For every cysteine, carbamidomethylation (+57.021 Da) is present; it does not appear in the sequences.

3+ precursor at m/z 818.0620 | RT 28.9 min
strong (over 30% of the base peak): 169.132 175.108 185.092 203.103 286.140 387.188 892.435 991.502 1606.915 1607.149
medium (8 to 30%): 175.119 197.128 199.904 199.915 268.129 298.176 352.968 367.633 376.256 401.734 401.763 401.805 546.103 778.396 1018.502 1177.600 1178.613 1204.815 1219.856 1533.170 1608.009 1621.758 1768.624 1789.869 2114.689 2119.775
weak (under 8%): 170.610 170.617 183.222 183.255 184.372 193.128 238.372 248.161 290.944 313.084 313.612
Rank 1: TTTTPVTEGSGDQSVVNGETDKTK (prob. 90%)
Modifications: none
Molecular formula: C99H166N28O44
Calculated mass: 2451.1613 Da
Matched intensity: 52%
Protein match: Putative importin beta-1 (G4VHN1)
Protein positions: 622-645
Taxon: Schistosoma mansoni
Measured neutral mass: 2451.164 Da
Order taken from the database: T3-E8, G9-Q13, S14-V15, G18-D21, T23-K24
Ions assigned: 248.161 [y2]; 376.256 [y3]; 778.396 [y7]; 892.435 [y8]; 991.502 [y9]; 1177.600 [y11]; 1621.758 [y16]; 203.103 [b2]; 185.092 [b2-H2O]; 286.140 [b3-H2O]; 387.188 [b4-H2O]; 175.108 [a2]; 169.132 [PV-CO internal]; 197.128 [PV internal]; 298.176 [TPV internal]; 1178.613 [y11 M+1]

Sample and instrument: Biological source: Schistosoma mansoni. The sample: material: esophageal fragment; time: adult, 45 days after mouse infection. Digestion protease: trypsin.